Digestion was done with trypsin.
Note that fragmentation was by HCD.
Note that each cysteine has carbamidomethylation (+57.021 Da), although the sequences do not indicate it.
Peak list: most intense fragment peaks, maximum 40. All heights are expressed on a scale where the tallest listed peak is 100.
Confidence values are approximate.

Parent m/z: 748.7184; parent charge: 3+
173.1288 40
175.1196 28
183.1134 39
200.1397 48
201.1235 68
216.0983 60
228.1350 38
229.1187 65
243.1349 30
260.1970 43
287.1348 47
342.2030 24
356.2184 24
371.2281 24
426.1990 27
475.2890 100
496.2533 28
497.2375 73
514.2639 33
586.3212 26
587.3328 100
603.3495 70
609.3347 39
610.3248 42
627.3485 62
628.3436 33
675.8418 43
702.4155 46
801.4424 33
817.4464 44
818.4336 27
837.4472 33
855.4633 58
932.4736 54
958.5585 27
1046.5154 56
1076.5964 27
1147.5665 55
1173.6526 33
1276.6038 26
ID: QVSQALIDLETNDDVQSQLK (confidence 0.99)
Modified residues: none; Chemical formula: C94H158N26O37; Error: +2.3 ppm; Share of listed intensity explained: 74%; Backbone bonds with an ion: 13 of 19; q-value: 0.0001; Residues whose order the peaks leave open: Q1-V2, S3-A5, I7-D8, S17-Q18, L19-K20
What each peak is: a2 (200.1397), internal ID-CO (201.1235), internal SQ (216.0983), b2 (228.1350), internal ID (229.1187), internal LE (243.1349), y2 (260.1970), internal SQA (287.1348), internal LID (342.2030), y3-NH3 (371.2281), b4-NH3 (426.1990), y4 (475.2890), b5-H2O (496.2533), b5-NH3 (497.2375), b5 (514.2639), y5-NH3 (586.3212), y5 (603.3495), b6-H2O (609.3347), b6-NH3 (610.3248), b6 (627.3485), y6 (702.4155), y7 (817.4464), b8-H2O (837.4472), b8 (855.4633), y8 (932.4736), y9 (1046.5154), y10 (1147.5665), y11 (1276.6038)